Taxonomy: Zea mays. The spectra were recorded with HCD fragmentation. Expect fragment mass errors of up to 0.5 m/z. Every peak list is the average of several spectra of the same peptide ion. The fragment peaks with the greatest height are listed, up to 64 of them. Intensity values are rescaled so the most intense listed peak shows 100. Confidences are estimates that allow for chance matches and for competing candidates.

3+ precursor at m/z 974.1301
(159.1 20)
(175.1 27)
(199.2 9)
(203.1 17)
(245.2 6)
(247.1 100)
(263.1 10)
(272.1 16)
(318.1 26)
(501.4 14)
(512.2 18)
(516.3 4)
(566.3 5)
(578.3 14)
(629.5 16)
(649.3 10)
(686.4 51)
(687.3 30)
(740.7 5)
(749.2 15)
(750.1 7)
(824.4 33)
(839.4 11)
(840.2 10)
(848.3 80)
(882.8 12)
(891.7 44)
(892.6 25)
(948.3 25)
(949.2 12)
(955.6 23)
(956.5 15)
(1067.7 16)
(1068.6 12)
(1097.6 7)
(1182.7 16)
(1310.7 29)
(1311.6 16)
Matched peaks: y1 +R 175.1 | y4 +VNL 501.4 | y5 +Q 629.5 | y6 +G 686.4 | y9 +LMH 1067.7 | y11 +EN 1310.7 | y12^2 +W 749.2 | y14^2 +PT 848.3 | y15^2 +S 891.7 | y16^2 +L 948.3 | b2 +VF 247.1 | b8 955.6 | y12-NH3^2 740.7 | W immonium 159.1 | y6 13C 687.3 | b8 13C 956.5 | y9 13C 1068.6 | y11 13C 1311.6
Assignment: VFMADFEDALSPTWENLMHGQVNLR (99%)
Modifications: none
Formula: C130H194N34O39S2
Theoretical neutral mass: 2919.3684 Da
Intensity explained: 67%
Bond coverage: 12 of 24